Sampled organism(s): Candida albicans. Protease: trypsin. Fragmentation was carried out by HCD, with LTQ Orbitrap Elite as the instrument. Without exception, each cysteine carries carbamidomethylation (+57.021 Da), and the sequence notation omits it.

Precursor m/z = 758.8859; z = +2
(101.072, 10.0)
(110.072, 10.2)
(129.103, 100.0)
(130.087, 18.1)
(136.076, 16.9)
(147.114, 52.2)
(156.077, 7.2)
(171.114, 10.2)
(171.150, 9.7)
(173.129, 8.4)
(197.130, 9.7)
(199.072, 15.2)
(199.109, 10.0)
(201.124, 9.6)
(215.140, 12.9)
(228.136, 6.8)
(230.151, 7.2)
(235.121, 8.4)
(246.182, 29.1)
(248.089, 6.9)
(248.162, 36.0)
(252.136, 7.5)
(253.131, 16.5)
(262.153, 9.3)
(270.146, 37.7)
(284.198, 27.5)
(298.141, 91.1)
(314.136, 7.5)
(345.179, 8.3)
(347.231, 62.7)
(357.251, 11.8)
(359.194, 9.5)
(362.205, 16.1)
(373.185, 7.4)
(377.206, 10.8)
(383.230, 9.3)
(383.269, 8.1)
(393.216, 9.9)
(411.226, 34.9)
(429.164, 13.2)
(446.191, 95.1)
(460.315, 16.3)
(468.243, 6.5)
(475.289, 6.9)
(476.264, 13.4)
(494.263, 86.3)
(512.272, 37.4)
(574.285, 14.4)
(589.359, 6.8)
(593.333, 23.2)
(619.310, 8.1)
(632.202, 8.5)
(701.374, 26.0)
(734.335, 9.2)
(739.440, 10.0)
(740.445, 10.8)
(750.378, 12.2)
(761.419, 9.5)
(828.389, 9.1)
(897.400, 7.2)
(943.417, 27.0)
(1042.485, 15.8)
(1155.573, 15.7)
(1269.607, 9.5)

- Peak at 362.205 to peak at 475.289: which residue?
  It works out to 113.084, which fits leucine or isoleucine (L/I) (residue mass 113.084).

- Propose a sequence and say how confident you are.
  DTRPQTEDVLNTK
Match probability: 99%

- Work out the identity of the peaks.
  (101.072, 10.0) [imm Q]
(110.072, 10.2) [none]
(129.103, 100.0) [y1-18]
(130.087, 18.1) [y1-17]
(136.076, 16.9) [none]
(147.114, 52.2) [y1]
(156.077, 7.2) [none]
(171.114, 10.2) [none]
(171.150, 9.7) [none]
(173.129, 8.4) [none]
(197.130, 9.7) [none]
(199.072, 15.2) [b2-18]
(199.109, 10.0) [none]
(201.124, 9.6) [none]
(215.140, 12.9) [none]
(228.136, 6.8) [none]
(230.151, 7.2) [y2-18]
(235.121, 8.4) [none]
(246.182, 29.1) [none]
(248.089, 6.9) [none]
(248.162, 36.0) [y2]
(252.136, 7.5) [none]
(253.131, 16.5) [none]
(262.153, 9.3) [none]
(270.146, 37.7) [none]
(284.198, 27.5) [none]
(298.141, 91.1) [none]
(314.136, 7.5) [none]
(345.179, 8.3) [y3-17]
(347.231, 62.7) [none]
(357.251, 11.8) [none]
(359.194, 9.5) [none]
(362.205, 16.1) [y3]
(373.185, 7.4) [b3]
(377.206, 10.8) [none]
(383.230, 9.3) [none]
(383.269, 8.1) [none]
(393.216, 9.9) [none]
(411.226, 34.9) [none]
(429.164, 13.2) [none]
(446.191, 95.1) [none]
(460.315, 16.3) [none]
(468.243, 6.5) [none]
(475.289, 6.9) [y4]
(476.264, 13.4) [none]
(494.263, 86.3) [none]
(512.272, 37.4) [none]
(574.285, 14.4) [none]
(589.359, 6.8) [none]
(593.333, 23.2) [none]
(619.310, 8.1) [none]
(632.202, 8.5) [none]
(701.374, 26.0) [y12^2]
(734.335, 9.2) [none]
(739.440, 10.0) [none]
(740.445, 10.8) [none]
(750.378, 12.2) [parent-17^2]
(761.419, 9.5) [none]
(828.389, 9.1) [b7]
(897.400, 7.2) [none]
(943.417, 27.0) [b8]
(1042.485, 15.8) [b9]
(1155.573, 15.7) [b10]
(1269.607, 9.5) [b11]